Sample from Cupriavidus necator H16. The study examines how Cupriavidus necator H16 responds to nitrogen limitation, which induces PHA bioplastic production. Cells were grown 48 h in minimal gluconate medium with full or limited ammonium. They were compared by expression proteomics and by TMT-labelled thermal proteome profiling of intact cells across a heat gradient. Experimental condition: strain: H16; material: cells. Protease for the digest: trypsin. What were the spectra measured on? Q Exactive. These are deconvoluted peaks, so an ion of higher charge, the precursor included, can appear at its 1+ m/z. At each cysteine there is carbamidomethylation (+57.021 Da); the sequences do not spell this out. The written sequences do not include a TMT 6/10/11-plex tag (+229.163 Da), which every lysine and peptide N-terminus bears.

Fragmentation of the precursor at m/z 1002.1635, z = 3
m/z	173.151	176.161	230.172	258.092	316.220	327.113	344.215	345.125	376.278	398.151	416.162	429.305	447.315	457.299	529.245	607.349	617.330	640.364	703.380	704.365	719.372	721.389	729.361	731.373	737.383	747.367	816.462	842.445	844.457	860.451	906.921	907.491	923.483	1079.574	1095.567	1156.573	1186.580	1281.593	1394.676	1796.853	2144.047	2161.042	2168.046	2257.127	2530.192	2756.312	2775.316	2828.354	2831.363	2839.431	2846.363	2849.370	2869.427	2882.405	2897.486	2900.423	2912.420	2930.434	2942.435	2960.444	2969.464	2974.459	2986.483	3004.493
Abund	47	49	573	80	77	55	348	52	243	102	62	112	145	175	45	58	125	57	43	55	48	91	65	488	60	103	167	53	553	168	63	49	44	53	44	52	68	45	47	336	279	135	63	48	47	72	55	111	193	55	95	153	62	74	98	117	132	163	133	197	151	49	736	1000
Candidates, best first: {"NLCNIPCSALLSSDITASVNCAK with a potassium ion in place of a proton (+37.956 Da); the site is not settled": "probable"}
Source protein: Lysozyme C (LYZ, P00698); Position in protein: 92-114; Taxon: Gallus gallus; Neutral mass: 3003.469 Da
What each peak is: 376.278 = y1 +K, 447.315 = y2 +A, 607.349 = y3 +C, 721.389 = y4 +N, 907.491 = y6 +SV, 1079.574 = y8 +TA, 2161.042 = y18, 344.215 = b1 +N, 457.299 = b2 +L, 617.330 = b3 +C, 731.373 = b4 +N, 844.457 = b5 +I, 703.380 = y4-H2O, 704.365 = y4-NH3, 2530.192 = y21-H2O, 316.220 = a1, 429.305 = a2, 816.462 = a5, 3004.493 = parent, 327.113 = internal-PCS-H2O, 345.125 = internal-PCS, 416.162 = internal-PCSA, 529.245 = internal-PCSAL, 230.172 = cleaved tag